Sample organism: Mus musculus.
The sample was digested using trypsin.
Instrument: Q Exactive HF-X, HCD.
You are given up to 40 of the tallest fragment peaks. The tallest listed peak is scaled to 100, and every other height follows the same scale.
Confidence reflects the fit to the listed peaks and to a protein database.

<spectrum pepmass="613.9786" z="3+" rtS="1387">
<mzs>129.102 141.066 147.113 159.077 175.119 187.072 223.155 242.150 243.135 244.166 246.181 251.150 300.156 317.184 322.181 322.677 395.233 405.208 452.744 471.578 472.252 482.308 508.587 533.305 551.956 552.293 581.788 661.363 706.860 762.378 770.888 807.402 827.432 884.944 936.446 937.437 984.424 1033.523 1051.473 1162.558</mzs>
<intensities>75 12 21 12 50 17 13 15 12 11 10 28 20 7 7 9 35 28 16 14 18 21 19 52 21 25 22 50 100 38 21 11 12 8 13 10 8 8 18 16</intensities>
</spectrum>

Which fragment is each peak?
{"175.119": "y1 +R", "405.208": "y3 +TE", "533.305": "y4 +K", "661.363": "y5 +Q", "395.233": "y6 2+ +K", "452.744": "y7 2+ +D", "1033.523": "y8 +E", "1162.558": "y9 +E", "581.788": "y9 2+", "706.860": "y11 2+ +HL", "770.888": "y12 2+ +Q", "827.432": "y13 2+ +I", "551.956": "y13 3+", "884.944": "y14 2+ +D", "187.072": "b2 +AD", "300.156": "b3 +I", "807.402": "b7", "936.446": "b8 +E", "1051.473": "b9 +D", "322.181": "y5-H2O 2+", "322.677": "y5-NH3 2+", "762.378": "y12-NH3 2+", "159.077": "a2", "223.155": "internal-HL-CO", "242.150": "internal-IQ", "243.135": "internal-LE", "251.150": "internal-HL", "552.293": "y13 3+ M+1"}

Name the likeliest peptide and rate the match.
ADIQHLEEDKQKTER
Certainty: very strong, 99%